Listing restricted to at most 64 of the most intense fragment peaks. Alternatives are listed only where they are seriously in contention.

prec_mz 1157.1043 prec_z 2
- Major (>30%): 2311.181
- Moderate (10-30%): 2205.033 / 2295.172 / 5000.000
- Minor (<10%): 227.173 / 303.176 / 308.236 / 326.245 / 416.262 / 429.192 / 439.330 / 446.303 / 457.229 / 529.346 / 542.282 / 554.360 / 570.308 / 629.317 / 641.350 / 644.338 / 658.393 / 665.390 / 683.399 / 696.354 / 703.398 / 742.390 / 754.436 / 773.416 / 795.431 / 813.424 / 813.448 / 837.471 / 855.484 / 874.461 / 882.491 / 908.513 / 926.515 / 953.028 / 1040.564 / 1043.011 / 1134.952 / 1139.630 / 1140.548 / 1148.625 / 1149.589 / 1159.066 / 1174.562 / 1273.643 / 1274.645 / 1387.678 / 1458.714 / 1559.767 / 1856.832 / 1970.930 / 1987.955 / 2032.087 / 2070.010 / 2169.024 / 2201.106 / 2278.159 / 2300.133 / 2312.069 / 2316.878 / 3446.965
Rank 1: ILVIDEATANVDNATDELIQR
Est. probability: 0.99
PTMs: none
Calculated mass: 2312.1860 Da
Precursor mass error: +3.5 ppm
Intensity explained: 34%
Bonds covered: 16 of 20
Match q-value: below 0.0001
Precursor neutral mass: 2312.194 Da
Stretches of unproven order: D12-A14, Q20-R21
Ion assignments: b2 227.173, y2 303.176, b3-H2O 308.236, b3 326.245, y3 416.262, b4 439.330, internal VIDE 457.229, y4 529.346, b5 554.360, y5 658.393, b6-H2O 665.390, b6 683.399, b7 754.436, y6 773.416, b8-H2O 837.471, b8 855.484, y7 874.461, b9-H2O 908.513, b9 926.515, b10 1040.564, b11 1139.630, y10 1174.562, y11 1273.643, y11 13C 1274.645, y12 1387.678, y13 1458.714, y14 1559.767, y18-NH3 1970.930, y18 1987.955, y19-NH3 2070.010

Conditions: Taxonomy: Adineta vaga. Experimental condition: material: whole animal soluble protein extract. The proteins were cleaved with trypsin. The spectra were recorded on timsTOF Pro.